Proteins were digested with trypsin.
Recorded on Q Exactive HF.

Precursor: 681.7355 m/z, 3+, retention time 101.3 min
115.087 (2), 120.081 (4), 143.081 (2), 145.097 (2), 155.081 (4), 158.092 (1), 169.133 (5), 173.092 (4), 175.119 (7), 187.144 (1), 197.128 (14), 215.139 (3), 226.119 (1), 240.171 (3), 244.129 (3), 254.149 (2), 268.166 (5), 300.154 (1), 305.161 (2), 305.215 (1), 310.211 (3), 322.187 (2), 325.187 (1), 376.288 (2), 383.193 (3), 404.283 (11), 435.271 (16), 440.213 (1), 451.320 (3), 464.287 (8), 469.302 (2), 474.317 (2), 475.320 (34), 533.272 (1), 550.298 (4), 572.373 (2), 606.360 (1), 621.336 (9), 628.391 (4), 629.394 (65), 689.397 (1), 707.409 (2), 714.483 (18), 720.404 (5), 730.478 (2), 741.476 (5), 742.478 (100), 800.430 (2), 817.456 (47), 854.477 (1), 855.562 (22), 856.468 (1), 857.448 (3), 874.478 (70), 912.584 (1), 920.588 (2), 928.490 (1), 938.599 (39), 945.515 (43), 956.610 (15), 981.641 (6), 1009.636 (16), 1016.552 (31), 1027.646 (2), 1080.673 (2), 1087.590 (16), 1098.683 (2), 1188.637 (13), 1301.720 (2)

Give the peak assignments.
175.12 -> y1 | 322.19 -> y2 | 435.27 -> y3 | 550.30 -> y4 | 621.34 -> y5 | 720.40 -> y6 | 817.46 -> y7 | 874.48 -> y8 | 945.52 -> y9 | 1016.55 -> y10 | 1087.59 -> y11 | 1188.64 -> y12 | 1301.72 -> y13 | 404.28 -> b1 | 475.32 -> b2 | 572.37 -> b3 | 629.39 -> b4 | 742.48 -> b5 | 855.56 -> b6 | 956.61 -> b7 | 1027.65 -> b8 | 1098.68 -> b9 | 158.09 -> y1-NH3 | 305.16 -> y2-NH3 | 533.27 -> y4-NH3 | 800.43 -> y7-NH3 | 856.47 -> y8-H2O | 857.45 -> y8-NH3 | 928.49 -> y9-NH3 | 938.60 -> b7-H2O | 1009.64 -> b8-H2O | 1080.67 -> b9-H2O | 376.29 -> a1 | 714.48 -> a5 | 115.09 -> internal AA-CO | 143.08 -> internal AA | 145.10 -> internal TA-CO | 155.08 -> internal PG | 169.13 -> internal PV-CO | 173.09 -> internal TA | 187.14 -> internal LT-CO | 197.13 -> internal PV | 215.14 -> internal LT | 226.12 -> internal APG | 244.13 -> internal TAA | 254.15 -> internal GPV | 268.17 -> internal PGI | 300.15 -> internal ADL | 325.19 -> internal AGPV | 383.19 -> internal PVAD | 120.08 -> imm. F | 305.22 -> intact tag

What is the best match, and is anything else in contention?
[TMTpro]-VAPGILTAAAGPVADLFR
Posterior probability: 99%

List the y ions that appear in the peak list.
y1, y2, y3, y4, y5, y6, y7, y8, y9, y10, y11, y12 and y13.

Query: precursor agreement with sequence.
Against the calculated m/z of 681.7356, the error is -0.1 ppm.

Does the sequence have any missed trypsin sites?
There are none.

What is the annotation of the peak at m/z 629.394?
The m/z 629.394 peak is b4, meaning the first 4 residues (VAPG), charge 1+.